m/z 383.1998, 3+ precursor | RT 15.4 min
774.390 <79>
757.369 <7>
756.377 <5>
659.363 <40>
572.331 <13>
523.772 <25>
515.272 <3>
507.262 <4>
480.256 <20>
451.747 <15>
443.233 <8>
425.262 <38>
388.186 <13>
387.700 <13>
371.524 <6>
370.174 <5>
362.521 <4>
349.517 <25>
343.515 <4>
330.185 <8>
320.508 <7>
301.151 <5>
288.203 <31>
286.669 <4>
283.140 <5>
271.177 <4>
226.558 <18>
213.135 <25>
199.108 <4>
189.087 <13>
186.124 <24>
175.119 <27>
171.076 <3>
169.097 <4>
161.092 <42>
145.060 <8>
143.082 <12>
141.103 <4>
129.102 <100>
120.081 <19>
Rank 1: TSGKDSFHLR (99%)
Monoisotopic mass: 1146.5782 Da
Backbone bonds with an ion: 9 of 9
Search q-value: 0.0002
Residues the ladder does not order: none
Identified fragments:
774.390 <79> (y6)
757.369 <7> (y6-17)
756.377 <5> (y6-18)
659.363 <40> (y5)
572.331 <13> (y4)
523.772 <25> (y9(2+))
515.272 <3> (unassigned)
507.262 <4> (unassigned)
480.256 <20> (y8(2+))
451.747 <15> (y7(2+))
443.233 <8> (y7-17(2+))
425.262 <38> (y3)
388.186 <13> (int. SGKD)
387.700 <13> (y6(2+))
371.524 <6> (unassigned)
370.174 <5> (unassigned)
362.521 <4> (unassigned)
349.517 <25> (y9(3+))
343.515 <4> (unassigned)
330.185 <8> (y5(2+))
320.508 <7> (y8(3+))
301.151 <5> (int. GKD)
288.203 <31> (y2)
286.669 <4> (y4(2+))
283.140 <5> (unassigned)
271.177 <4> (y2-17)
226.558 <18> (unassigned)
213.135 <25> (y3(2+))
199.108 <4> (unassigned)
189.087 <13> (b2)
186.124 <24> (int. GK)
175.119 <27> (y1)
171.076 <3> (b2-18)
169.097 <4> (unassigned)
161.092 <42> (a2)
145.060 <8> (int. SG)
143.082 <12> (unassigned)
141.103 <4> (unassigned)
129.102 <100> (unassigned)
120.081 <19> (imm F)

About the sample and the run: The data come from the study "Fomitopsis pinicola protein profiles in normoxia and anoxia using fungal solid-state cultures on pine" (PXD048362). The sample comes from Fomitopsis pinicola. The digest was prepared with trypsin. What were the spectra measured on? Orbitrap Exploris 480.